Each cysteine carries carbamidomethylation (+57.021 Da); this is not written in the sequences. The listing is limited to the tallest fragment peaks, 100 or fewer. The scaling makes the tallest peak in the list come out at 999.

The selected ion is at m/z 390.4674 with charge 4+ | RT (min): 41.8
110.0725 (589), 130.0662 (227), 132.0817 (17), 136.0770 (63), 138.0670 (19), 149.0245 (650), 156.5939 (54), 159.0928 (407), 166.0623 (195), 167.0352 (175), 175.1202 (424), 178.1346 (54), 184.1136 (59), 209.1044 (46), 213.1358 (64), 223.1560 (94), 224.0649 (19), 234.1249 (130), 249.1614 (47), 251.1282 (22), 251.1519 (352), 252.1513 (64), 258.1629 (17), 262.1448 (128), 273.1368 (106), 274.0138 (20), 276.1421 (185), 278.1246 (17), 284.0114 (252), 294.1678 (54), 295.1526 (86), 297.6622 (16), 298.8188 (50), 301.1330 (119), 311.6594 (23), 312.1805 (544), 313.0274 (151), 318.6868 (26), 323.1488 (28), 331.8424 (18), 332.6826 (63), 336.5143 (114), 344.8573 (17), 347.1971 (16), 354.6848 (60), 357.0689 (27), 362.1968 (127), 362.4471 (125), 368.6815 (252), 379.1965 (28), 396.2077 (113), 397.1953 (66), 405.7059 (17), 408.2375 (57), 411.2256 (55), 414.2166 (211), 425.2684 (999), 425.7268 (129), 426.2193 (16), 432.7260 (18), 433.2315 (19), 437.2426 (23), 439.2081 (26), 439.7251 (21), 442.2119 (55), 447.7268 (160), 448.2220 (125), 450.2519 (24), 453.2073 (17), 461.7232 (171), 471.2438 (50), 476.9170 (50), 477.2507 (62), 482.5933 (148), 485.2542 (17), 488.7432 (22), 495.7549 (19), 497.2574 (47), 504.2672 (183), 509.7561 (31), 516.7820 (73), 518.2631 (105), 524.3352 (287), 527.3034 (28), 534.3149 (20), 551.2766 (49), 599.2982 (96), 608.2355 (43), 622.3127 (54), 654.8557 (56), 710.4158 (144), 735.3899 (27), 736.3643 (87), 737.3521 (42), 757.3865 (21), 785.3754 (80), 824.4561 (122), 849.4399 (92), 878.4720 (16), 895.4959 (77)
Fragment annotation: y1 +R = 175.1202, y2 +H = 312.1805, y2^2 = 156.5939, y3 +L = 425.2684, y3^2 = 213.1358, y4 +V = 524.3352, y5 +W = 710.4158, y6 +N = 824.4561, y7 +A = 895.4959, y8^2 +H = 516.7820, y8^3 = 344.8573, y10^2 +YL = 654.8557, y11^3 +H = 482.5933, y11^4 = 362.1968, b2 +IH = 251.1519, b3 +Y = 414.2166, b4 +L = 527.3034, b5^2 +H = 332.6826, b7 +AN = 849.4399, b8^2 +W = 518.2631, y2-H2O = 294.1678, y2-NH3 = 295.1526, y3-NH3 = 408.2375, y5-NH3^2 = 347.1971, y7-NH3 = 878.4720, b3-H2O = 396.2077, b8-NH3^2 = 509.7561, a2 = 223.1560, internal HA = 209.1044, internal HY-CO = 273.1368, internal HY = 301.1330, internal HAN = 323.1488, internal YLHA = 485.2542, internal HYLH = 551.2766, immonium H = 110.0725, immonium Y = 136.0770, immonium W = 159.0928, y11^4 iso1 = 362.4471
Rank 1: IHYLHANWVLHR
ID confidence: 0.99
Close rivals: nothing close
Modifications: none
Molecular formula: C74H107N23O15
Mass error: +5.6 ppm
Explained intensity: 55%
Bonds covered: 11 of 11
Precursor neutral mass: 1557.840 Da

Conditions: The sample material stems from Homo sapiens. Fragmentation was carried out by HCD.